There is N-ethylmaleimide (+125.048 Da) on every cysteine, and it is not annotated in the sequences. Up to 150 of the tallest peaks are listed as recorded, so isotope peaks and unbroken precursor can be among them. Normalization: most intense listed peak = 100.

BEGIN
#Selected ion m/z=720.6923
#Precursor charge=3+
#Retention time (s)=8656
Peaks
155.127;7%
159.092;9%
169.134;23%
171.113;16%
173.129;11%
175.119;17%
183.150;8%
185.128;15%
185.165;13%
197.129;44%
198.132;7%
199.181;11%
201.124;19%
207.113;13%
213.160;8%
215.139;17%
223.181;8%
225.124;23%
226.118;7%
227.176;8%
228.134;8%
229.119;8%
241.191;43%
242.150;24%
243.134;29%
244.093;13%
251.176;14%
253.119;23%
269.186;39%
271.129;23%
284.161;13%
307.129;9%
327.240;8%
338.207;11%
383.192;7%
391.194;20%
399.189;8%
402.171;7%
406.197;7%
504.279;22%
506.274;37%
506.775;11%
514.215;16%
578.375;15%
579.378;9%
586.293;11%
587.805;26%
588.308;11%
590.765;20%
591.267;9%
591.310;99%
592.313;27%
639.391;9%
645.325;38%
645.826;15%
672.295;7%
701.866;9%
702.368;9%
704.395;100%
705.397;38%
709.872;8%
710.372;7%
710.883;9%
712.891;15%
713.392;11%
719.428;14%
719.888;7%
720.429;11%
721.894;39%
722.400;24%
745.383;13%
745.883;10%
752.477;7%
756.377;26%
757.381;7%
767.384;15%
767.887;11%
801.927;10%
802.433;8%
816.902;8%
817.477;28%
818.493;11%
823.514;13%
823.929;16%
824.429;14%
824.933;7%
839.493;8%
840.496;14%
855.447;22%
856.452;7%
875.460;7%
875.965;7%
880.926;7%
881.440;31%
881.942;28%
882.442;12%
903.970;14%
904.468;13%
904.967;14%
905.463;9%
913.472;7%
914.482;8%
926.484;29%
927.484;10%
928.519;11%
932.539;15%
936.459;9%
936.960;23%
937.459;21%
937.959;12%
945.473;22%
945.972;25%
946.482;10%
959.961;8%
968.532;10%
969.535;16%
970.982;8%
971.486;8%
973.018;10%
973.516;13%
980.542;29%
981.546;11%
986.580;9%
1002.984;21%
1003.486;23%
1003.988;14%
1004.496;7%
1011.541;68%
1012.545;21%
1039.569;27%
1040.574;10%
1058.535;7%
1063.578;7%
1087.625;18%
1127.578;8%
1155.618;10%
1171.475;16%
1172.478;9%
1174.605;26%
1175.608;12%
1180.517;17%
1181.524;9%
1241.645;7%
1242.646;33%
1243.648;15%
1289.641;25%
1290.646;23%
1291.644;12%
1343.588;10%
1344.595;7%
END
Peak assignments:
175.119,y1 +R
391.194,y3 +SE
504.279,y4 +L
591.310,y5 +S
704.395,y6 +I
817.477,y7 +L
980.542,y8 +Y
1127.578,y9 +M(ox)
709.872,y11 2+ +KY
767.384,y12 2+ +D
823.929,y13 2+ +L
881.440,y14 2+ +D
945.473,y15 2+ +Q
1002.984,y16 2+ +D
271.129,b2 +(ac)-LD
399.189,b3 +Q
514.215,b4 +D
1180.517,b9
590.765,b9 2+
1343.588,b10 +Y
672.295,b10 2+
1063.578,y9-CH4SO
913.472,y15-CH4SO 2+
936.459,y15-H2O 2+
936.960,y15-NH3 2+
970.982,y16-CH4SO 2+
253.119,b2-H2O
243.134,a2
591.267,b9 2+ isotope
592.313,y5 isotope
705.397,y6 isotope
710.372,y11 2+ isotope
767.887,y12 2+ isotope
824.429,y13 2+ isotope
824.933,y13 2+ 2nd isotope
881.942,y14 2+ isotope
882.442,y14 2+ 2nd isotope
937.459,y15-NH3 2+ isotope
937.959,y15-NH3 2+ 2nd isotope
945.972,y15 2+ isotope
946.482,y15 2+ 2nd isotope
971.486,y16-CH4SO 2+ isotope
981.546,y8 isotope
1003.486,y16 2+ isotope
1003.988,y16 2+ 2nd isotope
1004.496,y16 2+ 3rd isotope
1181.524,b9 isotope
1344.595,b10 isotope
Potential peptides:
* (ac)-LDQDLDKYM(ox)YLISLSER | 75%

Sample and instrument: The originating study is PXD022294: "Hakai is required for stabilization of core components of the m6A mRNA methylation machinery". In terms of species, the sample is from Drosophila melanogaster. Conditions of this sample: strain: S2R+; material: cells; silac mix: Hakai knockdown (heavy) vs lacZ control knockdown (light), forward. The sample was digested using trypsin. Mass spectrometer: Q Exactive Plus. Fragmentation method: HCD.